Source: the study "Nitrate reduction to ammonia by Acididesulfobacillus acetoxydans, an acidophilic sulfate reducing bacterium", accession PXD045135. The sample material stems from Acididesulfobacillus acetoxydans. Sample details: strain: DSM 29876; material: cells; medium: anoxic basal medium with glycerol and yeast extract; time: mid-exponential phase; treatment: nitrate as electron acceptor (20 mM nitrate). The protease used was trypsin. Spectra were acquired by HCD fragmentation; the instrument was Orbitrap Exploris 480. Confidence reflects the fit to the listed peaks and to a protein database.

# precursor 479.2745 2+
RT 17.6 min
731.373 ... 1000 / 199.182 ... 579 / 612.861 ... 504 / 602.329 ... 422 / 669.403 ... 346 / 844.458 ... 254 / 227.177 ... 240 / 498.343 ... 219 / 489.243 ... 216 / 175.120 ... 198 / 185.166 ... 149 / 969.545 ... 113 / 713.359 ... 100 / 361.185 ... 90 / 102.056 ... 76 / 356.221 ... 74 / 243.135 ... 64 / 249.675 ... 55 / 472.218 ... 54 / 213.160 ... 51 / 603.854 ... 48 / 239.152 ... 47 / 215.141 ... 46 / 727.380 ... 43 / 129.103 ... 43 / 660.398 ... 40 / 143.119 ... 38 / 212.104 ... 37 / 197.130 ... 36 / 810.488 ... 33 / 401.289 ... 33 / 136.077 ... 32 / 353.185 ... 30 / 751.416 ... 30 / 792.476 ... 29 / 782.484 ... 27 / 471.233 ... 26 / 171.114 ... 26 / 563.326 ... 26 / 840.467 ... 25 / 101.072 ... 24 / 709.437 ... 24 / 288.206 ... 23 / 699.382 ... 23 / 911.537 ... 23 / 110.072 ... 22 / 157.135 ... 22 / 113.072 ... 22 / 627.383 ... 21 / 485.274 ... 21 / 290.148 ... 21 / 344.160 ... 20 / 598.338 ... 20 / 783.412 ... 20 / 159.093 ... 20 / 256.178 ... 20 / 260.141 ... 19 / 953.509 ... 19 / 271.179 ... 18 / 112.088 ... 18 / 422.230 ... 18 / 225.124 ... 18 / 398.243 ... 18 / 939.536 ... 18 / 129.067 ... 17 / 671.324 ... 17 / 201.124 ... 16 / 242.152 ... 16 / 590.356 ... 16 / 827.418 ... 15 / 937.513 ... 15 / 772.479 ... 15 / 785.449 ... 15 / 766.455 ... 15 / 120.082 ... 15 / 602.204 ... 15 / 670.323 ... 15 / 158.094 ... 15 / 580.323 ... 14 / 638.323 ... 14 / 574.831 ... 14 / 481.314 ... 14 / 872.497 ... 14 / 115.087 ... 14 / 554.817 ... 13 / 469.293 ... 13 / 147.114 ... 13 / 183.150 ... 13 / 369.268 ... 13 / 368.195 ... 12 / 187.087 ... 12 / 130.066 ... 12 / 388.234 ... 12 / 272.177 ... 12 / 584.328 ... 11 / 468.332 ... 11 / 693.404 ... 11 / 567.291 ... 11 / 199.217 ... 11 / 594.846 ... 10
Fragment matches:
101.072: immonium Q
102.056: immonium E
112.088: immonium R-NH3
158.094: y1-NH3
175.120: y1
199.182: a2
215.141: int. LE-CO
225.124: int. LE-H2O
227.177: b2
242.152: int. LQ
243.135: int. LE
290.148: y2
344.160: y3-NH3
356.221: b3
361.185: y3
471.233: y4-H2O
472.218: y4-NH3
489.243: y4
602.329: y5
713.359: y6-H2O
731.373: y6
844.458: y7
Best match: LLELQADR, probability 0.99
Theoretical neutral mass: 956.5291 Da
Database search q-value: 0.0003
Source protein: Copper-exporting P-type ATPase (DEACI_1058, A0A8S0Y287)
Neutral mass: 956.534 Da
Order not shown by the fragments: none
Apparently also in the isolation window: VLVRPSGTEPLIR (3+), giving b2 213.160, y2 288.206, y3 401.289, b4 468.332, y4 498.343, y5 627.383, b7 709.437, b8 810.488, b9 939.536, y9 969.545